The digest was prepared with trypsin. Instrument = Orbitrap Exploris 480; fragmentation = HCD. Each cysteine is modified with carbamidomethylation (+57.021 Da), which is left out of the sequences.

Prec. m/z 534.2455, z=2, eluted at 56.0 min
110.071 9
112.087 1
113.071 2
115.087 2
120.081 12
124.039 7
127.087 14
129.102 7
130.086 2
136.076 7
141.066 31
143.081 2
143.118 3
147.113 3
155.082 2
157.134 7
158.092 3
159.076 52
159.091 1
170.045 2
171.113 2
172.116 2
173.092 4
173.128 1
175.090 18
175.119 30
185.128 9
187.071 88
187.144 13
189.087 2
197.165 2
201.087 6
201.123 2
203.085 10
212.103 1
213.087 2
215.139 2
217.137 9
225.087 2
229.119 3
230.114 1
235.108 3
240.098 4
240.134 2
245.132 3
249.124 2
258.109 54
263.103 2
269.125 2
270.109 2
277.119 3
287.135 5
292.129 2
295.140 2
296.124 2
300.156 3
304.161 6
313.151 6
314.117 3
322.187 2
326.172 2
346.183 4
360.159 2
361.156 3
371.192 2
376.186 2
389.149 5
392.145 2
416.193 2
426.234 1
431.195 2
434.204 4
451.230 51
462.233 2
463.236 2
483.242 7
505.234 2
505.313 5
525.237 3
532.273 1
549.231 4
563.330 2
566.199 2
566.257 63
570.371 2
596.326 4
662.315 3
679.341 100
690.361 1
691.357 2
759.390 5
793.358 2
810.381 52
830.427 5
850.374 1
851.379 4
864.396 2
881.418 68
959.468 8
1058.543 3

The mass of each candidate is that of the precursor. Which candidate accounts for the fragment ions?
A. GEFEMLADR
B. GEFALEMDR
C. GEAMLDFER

Option C: GEAMLDFER.

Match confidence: almost certain
Fragment matches: immonium R-NH3 at 112.087, immonium F at 120.081, y1-NH3 at 158.092, a2 at 159.076, EA-CO internal at 173.092, AM-CO internal at 175.090, y1 at 175.119, b2 at 187.071, EA internal at 201.087, LD-CO internal at 201.123, AM internal at 203.085, ML-CO internal at 217.137, LD internal at 229.119, a3 at 230.114, DF-CO internal at 235.108, b3-H2O at 240.098, ML internal at 245.132, FE-CO internal at 249.124, b3 at 258.109, DF internal at 263.103, FE internal at 277.119, y2-NH3 at 287.135, y2 at 304.161, MLD internal at 360.159, a4 at 361.156, LDF internal at 376.186, b4 at 389.149, DFE internal at 392.145, AMLD internal at 431.195, y3-NH3 at 434.204, y3 at 451.230, precursor-H2O²⁺ at 525.237, y4-NH3 at 549.231, y4 at 566.257, y5-NH3 at 662.315, y5 at 679.341, y6-NH3 at 793.358, y6 at 810.381, y7-NH3 at 864.396, y7 at 881.418
Another precursor seems to contribute: IAAEGTVEAYIHGGGR (3+), giving b2 at 185.128, y4 at 346.183, y5 at 483.242, y6 at 596.326, y7 at 759.390, y8 at 830.427, y9 at 959.468, y10 at 1058.543